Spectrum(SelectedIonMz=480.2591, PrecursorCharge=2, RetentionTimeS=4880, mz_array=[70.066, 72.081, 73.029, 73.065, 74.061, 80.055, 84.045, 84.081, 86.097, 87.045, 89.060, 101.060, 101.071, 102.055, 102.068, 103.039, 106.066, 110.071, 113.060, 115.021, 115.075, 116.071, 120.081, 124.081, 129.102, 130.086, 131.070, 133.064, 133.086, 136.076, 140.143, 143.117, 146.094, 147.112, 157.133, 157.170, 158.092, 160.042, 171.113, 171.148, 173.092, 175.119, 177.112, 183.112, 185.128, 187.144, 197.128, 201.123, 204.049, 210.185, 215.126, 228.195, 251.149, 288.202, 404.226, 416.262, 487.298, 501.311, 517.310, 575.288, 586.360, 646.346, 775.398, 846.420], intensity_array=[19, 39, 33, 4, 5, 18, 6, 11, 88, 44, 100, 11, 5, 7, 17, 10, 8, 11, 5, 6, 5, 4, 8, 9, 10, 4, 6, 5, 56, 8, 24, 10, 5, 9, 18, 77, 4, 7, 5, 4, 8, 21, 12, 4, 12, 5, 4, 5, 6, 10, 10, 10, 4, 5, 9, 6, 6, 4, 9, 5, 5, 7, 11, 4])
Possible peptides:
  LAEEIGTAR, 99%
Monoisotopic mass: 958.5084 Da; Error: -4.9 ppm; Intensity explained: 22%; Backbone bonds with an ion: 6 of 8; Neutral mass: 958.504 Da; Residues the ladder does not order: G6-A8
Peaks accounted for: imm(T) = 74.061, imm(E-H2O) = 84.045, imm(L/I) = 86.097, imm(E) = 102.055, a2 = 157.133, y1-NH3 = 158.092, y1 = 175.119, b2 = 185.128, y4 = 404.226, y5 = 517.310, y6 = 646.346, y7 = 775.398, y8 = 846.420

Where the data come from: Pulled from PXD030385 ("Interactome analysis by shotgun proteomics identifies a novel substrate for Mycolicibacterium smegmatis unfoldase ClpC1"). Derived from Mycolicibacterium smegmatis MC2 155. Conditions of this sample: strain: MC2155; treatment: anti-FLAG co-immunoprecipitation. Proteolysis: trypsin. Instrument used: Q Exactive.